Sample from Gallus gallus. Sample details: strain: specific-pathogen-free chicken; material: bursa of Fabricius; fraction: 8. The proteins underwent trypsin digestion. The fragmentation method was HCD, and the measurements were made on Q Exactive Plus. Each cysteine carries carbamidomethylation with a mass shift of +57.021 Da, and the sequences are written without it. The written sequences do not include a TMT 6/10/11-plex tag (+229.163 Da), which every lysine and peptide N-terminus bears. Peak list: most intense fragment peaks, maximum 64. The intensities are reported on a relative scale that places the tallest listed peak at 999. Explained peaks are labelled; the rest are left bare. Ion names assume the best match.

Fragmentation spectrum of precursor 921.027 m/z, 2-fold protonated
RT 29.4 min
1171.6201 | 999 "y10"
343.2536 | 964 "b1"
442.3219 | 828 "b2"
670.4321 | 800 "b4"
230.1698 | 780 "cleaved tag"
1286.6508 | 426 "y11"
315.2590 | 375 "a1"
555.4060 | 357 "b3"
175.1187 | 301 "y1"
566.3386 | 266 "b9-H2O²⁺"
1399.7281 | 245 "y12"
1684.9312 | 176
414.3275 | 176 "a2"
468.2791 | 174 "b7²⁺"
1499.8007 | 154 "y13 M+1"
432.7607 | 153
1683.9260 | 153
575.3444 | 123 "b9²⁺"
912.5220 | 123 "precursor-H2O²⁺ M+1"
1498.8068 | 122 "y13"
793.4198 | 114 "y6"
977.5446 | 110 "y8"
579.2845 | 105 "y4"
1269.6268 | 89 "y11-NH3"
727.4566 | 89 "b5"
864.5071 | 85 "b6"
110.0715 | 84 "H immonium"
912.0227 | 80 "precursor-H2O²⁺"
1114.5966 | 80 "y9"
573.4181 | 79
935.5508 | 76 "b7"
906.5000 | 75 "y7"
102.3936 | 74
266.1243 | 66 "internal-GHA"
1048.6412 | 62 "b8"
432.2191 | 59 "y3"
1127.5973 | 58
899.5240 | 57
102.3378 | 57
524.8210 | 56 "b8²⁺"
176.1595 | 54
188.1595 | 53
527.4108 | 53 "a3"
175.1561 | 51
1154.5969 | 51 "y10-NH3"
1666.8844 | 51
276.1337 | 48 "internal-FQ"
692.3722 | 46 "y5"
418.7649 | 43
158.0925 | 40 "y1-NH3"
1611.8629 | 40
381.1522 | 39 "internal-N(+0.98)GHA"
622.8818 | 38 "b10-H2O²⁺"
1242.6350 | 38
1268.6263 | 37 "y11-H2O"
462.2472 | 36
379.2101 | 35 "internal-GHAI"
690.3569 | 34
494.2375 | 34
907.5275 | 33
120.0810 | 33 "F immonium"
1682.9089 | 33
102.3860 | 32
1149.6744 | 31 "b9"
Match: LVIN(+0.98)GHAITIFQER (very strong, 99%)
Mods: deamidation on N4
Chemical formula: C81[13C]4H138N21[15N]O23
Share of listed intensity explained: 87%
Backbone bonds with an ion: 12 of 13
From protein: Glyceraldehyde-3-phosphate dehydrogenase (GAPDH, P00356)
Organism: Gallus gallus
Measured neutral mass: 1840.039 Da